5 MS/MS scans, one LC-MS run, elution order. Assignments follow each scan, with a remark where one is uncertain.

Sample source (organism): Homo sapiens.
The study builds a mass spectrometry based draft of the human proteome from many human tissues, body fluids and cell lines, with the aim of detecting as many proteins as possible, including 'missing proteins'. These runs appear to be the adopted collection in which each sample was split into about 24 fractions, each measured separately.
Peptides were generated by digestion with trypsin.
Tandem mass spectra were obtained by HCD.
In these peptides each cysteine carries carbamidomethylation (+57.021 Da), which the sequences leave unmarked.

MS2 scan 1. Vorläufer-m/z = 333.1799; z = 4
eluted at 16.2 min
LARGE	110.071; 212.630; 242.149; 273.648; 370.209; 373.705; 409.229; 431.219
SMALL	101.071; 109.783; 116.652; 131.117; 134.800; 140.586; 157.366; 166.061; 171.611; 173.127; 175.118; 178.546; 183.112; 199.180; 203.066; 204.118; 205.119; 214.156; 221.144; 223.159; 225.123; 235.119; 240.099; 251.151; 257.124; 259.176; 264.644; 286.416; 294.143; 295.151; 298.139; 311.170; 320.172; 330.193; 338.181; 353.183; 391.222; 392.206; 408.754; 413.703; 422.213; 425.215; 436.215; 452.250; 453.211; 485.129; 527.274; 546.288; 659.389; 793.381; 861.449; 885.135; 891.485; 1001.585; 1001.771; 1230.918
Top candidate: LQQVDSLHPHR (confidence 99%)
Mass error: -3.3 ppm; Explained intensity: 70%
Fragment matches: 175.118 (y1+), 409.229 (y3+), 205.119 (y3++), 546.288 (y4+), 273.648 (y4++), 330.193 (y5++), 373.705 (y6++), 431.219 (y7++), 242.149 (b2+), 370.209 (b3+), 295.151 (y2-NH3+), 391.222 (y3-H2O+), 392.206 (y3-NH3+), 422.213 (y7-H2O++), 225.123 (b2-NH3+), 353.183 (b3-NH3+), 452.250 (b4-NH3+), 214.156 (a2+), 203.066 (DS internal), 235.119 (HP internal), 251.151 (LH internal), 257.124 (QQ internal), 320.172 (SLH-H2O internal), 338.181 (SLH internal), 453.211 (DSLH internal), 101.071 (imm(Q)), 110.071 (imm(H))

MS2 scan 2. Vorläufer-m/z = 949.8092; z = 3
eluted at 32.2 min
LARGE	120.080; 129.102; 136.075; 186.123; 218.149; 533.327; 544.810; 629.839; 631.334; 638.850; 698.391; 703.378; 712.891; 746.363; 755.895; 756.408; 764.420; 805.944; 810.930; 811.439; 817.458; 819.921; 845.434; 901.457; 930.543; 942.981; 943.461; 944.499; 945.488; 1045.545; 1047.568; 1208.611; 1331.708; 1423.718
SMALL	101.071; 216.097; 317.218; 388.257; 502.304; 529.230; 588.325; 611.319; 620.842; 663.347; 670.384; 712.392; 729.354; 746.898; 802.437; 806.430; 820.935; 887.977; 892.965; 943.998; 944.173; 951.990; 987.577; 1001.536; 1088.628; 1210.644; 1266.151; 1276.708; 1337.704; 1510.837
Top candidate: GKPIHHFLGTSTFSQYTVVDENAVAK selected as M+1 (confidence 90%)
Explained intensity: 72%
Fragment matches: 218.149 (y2+), 317.218 (y3+), 388.257 (y4+), 502.304 (y5+), 631.334 (y6+), 746.363 (y7+), 845.434 (y8+), 944.499 (y9+), 1045.545 (y10+), 1208.611 (y11+), 1423.718 (y13+), 186.123 (b2+), 533.327 (b5+), 670.384 (b6+), 817.458 (b7+), 930.543 (b8+), 544.810 (b10++), 588.325 (b11++), 638.850 (b12++), 712.392 (b13++), 755.895 (b14++), 819.921 (b15++), 901.457 (b16++), 951.990 (b17++), 129.102 (y1-H2O+), 729.354 (y7-NH3+), 629.839 (b12-H2O++), 703.378 (b13-H2O++), 746.898 (b14-H2O++), 810.930 (b15-H2O++), 942.981 (b17-H2O++), 943.461 (b17-NH3++), 216.097 (SQ internal), 101.071 (imm(Q)), 120.080 (imm(F)), 136.075 (imm(Y)), 712.891 (b13++ isotope), 811.439 (b15-H2O++ isotope)

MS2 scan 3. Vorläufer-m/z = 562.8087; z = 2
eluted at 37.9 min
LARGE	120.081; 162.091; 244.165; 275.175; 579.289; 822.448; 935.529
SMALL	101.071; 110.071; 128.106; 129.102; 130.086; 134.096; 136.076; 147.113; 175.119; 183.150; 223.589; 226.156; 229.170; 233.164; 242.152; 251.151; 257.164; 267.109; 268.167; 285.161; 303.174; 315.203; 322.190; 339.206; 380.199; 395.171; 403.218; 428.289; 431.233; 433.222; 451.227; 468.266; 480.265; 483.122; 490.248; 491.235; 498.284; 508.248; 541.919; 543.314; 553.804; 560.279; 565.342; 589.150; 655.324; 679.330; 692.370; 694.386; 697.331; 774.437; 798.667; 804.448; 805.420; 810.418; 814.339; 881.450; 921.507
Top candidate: [Acetyl]-FLQEHLAPK (confidence 99%)
Mass error: +0.2 ppm; Explained intensity: 75%
Fragment matches: 147.113 (y1+), 244.165 (y2+), 315.203 (y3+), 428.289 (y4+), 565.342 (y5+), 694.386 (y6+), 822.448 (y7+), 935.529 (y8+), 468.266 (y8++), 303.174 (b2+), 431.233 (b3+), 560.279 (b4+), 697.331 (b5+), 810.418 (b6+), 881.450 (b7+), 129.102 (y1-H2O+), 130.086 (y1-NH3+), 226.156 (y2-H2O+), 804.448 (y7-H2O+), 805.420 (y7-NH3+), 403.218 (y7-NH3++), 285.161 (b2-H2O+), 679.330 (b5-H2O+), 162.091 (a1+), 275.175 (a2+), 553.804 (p-H2O++), 242.152 (LQ internal), 251.151 (HL internal), 267.109 (EH internal), 322.190 (HLA internal), 451.227 (EHLA internal), 508.248 (LQEH internal), 101.071 (imm(Q)), 110.071 (imm(H)), 120.081 (imm(F))

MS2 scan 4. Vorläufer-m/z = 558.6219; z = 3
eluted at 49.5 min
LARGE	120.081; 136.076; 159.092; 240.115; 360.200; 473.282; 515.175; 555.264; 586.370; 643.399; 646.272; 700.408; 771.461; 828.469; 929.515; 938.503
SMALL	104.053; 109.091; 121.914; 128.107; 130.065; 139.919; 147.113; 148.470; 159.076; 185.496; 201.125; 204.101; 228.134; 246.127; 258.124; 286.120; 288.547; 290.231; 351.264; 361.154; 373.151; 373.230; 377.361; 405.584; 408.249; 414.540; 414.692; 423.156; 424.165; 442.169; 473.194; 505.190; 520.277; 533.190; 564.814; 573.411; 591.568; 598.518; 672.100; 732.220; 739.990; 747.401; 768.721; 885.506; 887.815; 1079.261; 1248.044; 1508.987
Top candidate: [Acetyl]-GWSCLVTGAGGLLGQR (confidence 99%)
Mass error: +5.0 ppm; Explained intensity: 55%
Fragment matches: 360.200 (y3+), 473.282 (y4+), 586.370 (y5+), 643.399 (y6+), 700.408 (y7+), 771.461 (y8+), 828.469 (y9+), 929.515 (y10+), 286.120 (b2+), 373.151 (b3+), 533.190 (b4+), 646.272 (b5+), 515.175 (b4-H2O+), 258.124 (a2+), 505.190 (a4+), 159.076 (TG internal), 201.125 (VT internal), 228.134 (GGL internal), 361.154 (SCL internal), 159.092 (imm(W))

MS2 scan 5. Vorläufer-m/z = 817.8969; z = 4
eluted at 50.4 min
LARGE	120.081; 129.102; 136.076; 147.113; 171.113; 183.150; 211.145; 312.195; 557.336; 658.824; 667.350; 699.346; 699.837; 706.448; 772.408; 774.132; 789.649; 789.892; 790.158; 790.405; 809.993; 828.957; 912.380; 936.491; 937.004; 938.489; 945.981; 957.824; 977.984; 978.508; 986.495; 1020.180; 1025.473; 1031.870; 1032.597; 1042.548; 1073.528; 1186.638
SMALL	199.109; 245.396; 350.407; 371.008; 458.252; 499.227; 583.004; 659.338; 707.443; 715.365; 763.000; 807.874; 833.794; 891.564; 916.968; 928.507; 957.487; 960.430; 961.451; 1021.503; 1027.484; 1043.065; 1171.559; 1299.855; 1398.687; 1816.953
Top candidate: LPTSGGCSALELKDIITDPFKLAEESDSM[Oxidation]K (confidence 60%)
Fragment matches: 147.113 (y1+), 912.380 (y8+), 1025.473 (y9+), 699.346 (y12++), 977.984 (y17++), 957.487 (y26+++), 986.495 (y27+++), 1020.180 (y28+++), 789.649 (y29++++), 211.145 (b2+), 312.195 (b3+), 715.365 (b14++), 936.491 (b18++), 667.350 (y12-CH4SO++), 945.981 (y17-CH4SO++), 1398.687 (y25-NH3++), 183.150 (a2+), 120.081 (imm(F)), 957.824 (y26+++ isotope)